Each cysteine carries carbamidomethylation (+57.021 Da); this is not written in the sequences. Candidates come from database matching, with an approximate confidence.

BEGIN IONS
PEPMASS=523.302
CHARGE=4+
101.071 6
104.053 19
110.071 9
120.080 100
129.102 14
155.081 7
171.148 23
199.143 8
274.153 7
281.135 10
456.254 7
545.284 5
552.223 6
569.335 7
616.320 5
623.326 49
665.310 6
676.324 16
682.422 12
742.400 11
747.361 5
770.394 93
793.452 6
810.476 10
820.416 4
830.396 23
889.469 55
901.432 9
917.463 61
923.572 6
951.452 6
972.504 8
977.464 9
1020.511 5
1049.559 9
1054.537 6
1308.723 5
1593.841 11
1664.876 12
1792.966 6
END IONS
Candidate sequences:
* VVVKAPDEDTLIQLLTHAK (confidence 0.99)
Molecular formula: C94H160N24O29
Share of listed intensity explained: 20%
Cleavages seen: 9 of 18
Organism: Mus musculus
Fragment annotation:
mz,ion
171.15,a2
129.10,y1-H2O
1664.88,y15
682.42,y6
1593.84,y14
810.48,y7
110.07,immonium H
199.14,b2
456.25,y4
569.34,y5
1054.54,b10
793.45,y7-NH3
1792.97,y16
101.07,immonium Q

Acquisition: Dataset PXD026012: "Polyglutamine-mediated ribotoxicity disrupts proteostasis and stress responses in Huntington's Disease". The study's record names Homo sapiens and Mus musculus. The sample: method: HCD, Orbitrap MS/MS peak list (MaxQuant). The digesting enzyme was trypsin. Where isotope peaks gave a fragment's charge, it was converted to its singly charged m/z.